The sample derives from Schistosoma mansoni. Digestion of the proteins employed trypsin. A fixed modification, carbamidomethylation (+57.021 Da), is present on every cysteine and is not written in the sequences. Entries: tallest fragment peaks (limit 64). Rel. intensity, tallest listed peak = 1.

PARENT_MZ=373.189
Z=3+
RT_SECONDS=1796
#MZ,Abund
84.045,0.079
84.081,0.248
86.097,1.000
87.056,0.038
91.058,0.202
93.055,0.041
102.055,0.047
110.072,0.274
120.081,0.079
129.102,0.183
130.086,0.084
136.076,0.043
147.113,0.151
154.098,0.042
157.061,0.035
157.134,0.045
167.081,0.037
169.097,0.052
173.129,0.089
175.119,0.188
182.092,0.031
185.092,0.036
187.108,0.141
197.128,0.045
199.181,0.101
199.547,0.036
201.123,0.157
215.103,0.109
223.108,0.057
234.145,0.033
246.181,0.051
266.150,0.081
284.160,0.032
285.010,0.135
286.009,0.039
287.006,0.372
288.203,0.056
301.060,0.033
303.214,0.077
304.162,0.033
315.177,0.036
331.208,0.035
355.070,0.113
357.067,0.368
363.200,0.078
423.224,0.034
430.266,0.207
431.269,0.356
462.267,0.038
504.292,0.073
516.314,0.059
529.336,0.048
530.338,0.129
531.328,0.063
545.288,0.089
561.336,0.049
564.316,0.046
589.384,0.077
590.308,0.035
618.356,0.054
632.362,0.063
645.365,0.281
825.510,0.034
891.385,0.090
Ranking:
1. LLSDEHFEK (0.85)
Modified residues: none
Chemical formula: C50H76N12O17
Calculated mass: 1116.5451 Da
Measured neutral mass: 1116.545 Da
Labelled peaks:
84.045: immonium E-H2O
84.081: immonium K-NH3
86.097: immonium L/I
102.055: immonium E
110.072: immonium H
120.081: immonium F
129.102: y1-H2O
130.086: y1-NH3
147.113: y1
199.181: a2
423.224: y3
891.385: y7